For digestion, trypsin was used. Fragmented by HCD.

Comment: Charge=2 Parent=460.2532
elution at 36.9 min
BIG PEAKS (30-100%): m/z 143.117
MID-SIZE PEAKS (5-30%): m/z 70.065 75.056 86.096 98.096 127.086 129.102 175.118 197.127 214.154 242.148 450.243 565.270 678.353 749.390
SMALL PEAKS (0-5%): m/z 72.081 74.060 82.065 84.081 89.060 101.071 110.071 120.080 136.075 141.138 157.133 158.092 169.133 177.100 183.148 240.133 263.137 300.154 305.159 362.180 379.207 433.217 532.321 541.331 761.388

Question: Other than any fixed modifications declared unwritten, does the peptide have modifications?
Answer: Yes, report carbamidomethylation on the N-terminus.

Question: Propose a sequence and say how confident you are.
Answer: {"[Carbamidomethyl]-IAIDAGFR": 0.90}

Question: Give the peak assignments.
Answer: 86.096 -> Imm-L/I | 120.080 -> Imm-F | 143.117 -> a_1 | 158.092 -> y_1-NH3 | 175.118 -> y_1 | 214.154 -> a_2 | 242.148 -> b_2 | 300.154 -> internal-AID | 305.159 -> y_2-NH3 | 362.180 -> y_3-NH3 | 379.207 -> y_3 | 433.217 -> y_4-NH3 | 450.243 -> y_4 | 565.270 -> y_5 | 678.353 -> y_6 | 749.390 -> y_7

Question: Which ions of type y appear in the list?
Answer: y1, y3, y4, y5, y6 and y7.

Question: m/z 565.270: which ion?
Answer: m/z: 565.270 | Ion: y_5 | Description: the last 5 residues (DAGFR), charge 1+

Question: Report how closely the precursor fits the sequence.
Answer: Using the theoretical m/z of 460.2534, one obtains an error of -0.5 ppm.